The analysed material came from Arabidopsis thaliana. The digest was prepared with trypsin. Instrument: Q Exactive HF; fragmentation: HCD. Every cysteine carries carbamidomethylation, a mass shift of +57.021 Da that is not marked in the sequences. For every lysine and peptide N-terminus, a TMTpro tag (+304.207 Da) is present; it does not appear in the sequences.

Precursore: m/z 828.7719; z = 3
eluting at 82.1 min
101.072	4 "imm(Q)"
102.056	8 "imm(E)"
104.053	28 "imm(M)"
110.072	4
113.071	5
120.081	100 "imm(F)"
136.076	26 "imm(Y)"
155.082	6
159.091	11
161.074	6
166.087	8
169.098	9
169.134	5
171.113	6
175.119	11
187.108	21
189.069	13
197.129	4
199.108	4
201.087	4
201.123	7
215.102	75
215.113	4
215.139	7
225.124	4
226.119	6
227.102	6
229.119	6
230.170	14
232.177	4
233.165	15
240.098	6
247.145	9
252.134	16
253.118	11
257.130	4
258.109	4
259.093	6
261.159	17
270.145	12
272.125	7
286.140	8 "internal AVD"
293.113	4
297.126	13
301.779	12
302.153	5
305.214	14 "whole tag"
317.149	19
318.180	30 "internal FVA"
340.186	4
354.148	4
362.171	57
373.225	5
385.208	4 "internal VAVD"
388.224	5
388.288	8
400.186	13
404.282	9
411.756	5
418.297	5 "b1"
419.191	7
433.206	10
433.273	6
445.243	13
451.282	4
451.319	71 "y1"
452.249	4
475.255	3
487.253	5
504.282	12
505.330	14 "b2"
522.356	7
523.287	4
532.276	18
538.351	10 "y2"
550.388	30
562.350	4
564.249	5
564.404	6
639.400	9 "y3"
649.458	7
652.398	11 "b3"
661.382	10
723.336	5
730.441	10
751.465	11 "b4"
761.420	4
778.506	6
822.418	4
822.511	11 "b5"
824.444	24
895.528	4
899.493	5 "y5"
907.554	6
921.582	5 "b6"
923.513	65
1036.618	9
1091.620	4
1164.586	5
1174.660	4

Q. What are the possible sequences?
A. LSFVAVDYEQEMETSK
Match probability: 90%

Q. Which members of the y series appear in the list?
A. y1, y2, y3 and y5.

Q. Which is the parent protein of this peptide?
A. Actin-8 (ACT8, Q96293), residues 218 to 233 (shared; other genes: 2).